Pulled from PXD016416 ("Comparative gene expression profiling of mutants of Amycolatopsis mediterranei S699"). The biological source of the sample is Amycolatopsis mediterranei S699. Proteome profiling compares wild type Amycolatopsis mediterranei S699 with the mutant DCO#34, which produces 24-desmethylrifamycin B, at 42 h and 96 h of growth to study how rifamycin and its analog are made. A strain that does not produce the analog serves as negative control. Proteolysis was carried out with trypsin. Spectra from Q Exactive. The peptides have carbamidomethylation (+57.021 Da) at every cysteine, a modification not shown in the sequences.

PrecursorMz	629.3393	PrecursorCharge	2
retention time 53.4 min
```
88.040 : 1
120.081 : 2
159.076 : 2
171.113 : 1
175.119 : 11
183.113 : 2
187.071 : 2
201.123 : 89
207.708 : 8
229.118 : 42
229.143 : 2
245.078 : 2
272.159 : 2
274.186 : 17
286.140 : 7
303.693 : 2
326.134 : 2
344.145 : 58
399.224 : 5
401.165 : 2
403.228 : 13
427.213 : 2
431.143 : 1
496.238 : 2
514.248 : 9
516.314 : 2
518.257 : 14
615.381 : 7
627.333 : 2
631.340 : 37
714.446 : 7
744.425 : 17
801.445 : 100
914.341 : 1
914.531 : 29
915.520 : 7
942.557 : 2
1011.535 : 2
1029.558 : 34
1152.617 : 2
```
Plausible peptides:
1. DLDLGLLDEVR (very high)
Chemical formula: C54H92N14O20 | Intensity explained: 90% | Cleavages seen: 9 of 10 | Taxon: Amycolatopsis mediterranei | Stretches of unproven order: D1-L2
Matched peaks:
y1	175.119
y2	274.186
y3	403.228
y4	518.257
y5	631.340
y6	744.425
y7	801.445
y8	914.531
y9	1029.558
b2	229.118
b3	344.145
b5	514.248
b6	627.333
y9-H2O	1011.535
b3-H2O	326.134
b5-H2O	496.238
a1	88.040
a2	201.123
int(LG)	171.113
int(DE)	245.078
int(DLG)	286.140
int(LDLG)	399.224
Apparently also in the isolation window: DAEDLVVEVLR, charge 2, m/z 629.34; its peaks: b2 187.071, b4 431.143, y4 516.314, y5 615.381, y6 714.446, y8 942.557